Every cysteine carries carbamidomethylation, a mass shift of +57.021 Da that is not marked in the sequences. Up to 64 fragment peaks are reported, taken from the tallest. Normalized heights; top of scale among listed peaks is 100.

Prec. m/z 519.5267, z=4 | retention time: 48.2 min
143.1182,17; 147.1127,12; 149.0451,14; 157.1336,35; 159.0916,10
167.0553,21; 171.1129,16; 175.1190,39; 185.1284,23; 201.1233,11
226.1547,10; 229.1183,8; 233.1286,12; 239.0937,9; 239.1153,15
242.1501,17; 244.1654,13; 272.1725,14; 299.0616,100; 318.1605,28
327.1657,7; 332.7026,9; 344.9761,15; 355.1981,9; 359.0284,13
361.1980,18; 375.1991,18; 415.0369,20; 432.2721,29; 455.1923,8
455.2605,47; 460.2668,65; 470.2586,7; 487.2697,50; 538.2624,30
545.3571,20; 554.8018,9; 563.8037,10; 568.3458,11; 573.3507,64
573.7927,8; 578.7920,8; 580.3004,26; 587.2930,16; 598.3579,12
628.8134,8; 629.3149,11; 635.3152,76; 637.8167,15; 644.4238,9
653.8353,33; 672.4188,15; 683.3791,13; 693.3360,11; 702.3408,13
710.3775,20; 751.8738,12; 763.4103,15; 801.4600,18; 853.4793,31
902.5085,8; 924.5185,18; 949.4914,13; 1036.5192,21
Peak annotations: 175.1190 = y1 +R, 375.1991 = y3 +AE, 538.2624 = y4 +Y, 635.3152 = y5 +P, 318.1605 = y5++, 763.4103 = y6 +K, 949.4914 = y7 +W, 1036.5192 = y8 +S, 587.2930 = y9++ +H, 637.8167 = y10++ +T, 702.3408 = y11++ +E, 751.8738 = y12++ +V, 361.1980 = b3 +RFG, 460.2668 = b4 +V, 573.3507 = b5 +L, 672.4188 = b6 +V, 801.4600 = b7 +E, 902.5085 = b8 +T, 563.8037 = b10++ +HS, 628.8134 = y10-H2O++, 693.3360 = y11-H2O++, 554.8018 = b10-H2O++, 432.2721 = a4, 545.3571 = a5, 644.4238 = a6, 201.1233 = internal-VE-CO, 226.1547 = internal-KP, 229.1183 = internal-VE, 239.1153 = internal-TH, 159.0916 = imm. W, 629.3149 = y10-H2O++ 13C
Best match: RFGVLVETHSWKPYAER
Certainty: high
Chemical formula: C96H143N27O25
Precursor mass error: +1.4 ppm
Matched intensity: 49%
Bond coverage: 13 of 16
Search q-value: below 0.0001
From protein: Peptidase, M14 family (MXAN_0964, Q1DDP8)
Location: 281-297
Organism: Myxococcus xanthus
Residues whose order the peaks leave open: R1-G3, A15-E16

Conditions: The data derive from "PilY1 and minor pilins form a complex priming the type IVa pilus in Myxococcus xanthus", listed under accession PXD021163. Sample source (organism): Myxococcus xanthus DK 1622. Digestion of the proteins employed trypsin. The instrument in this experiment was Q Exactive.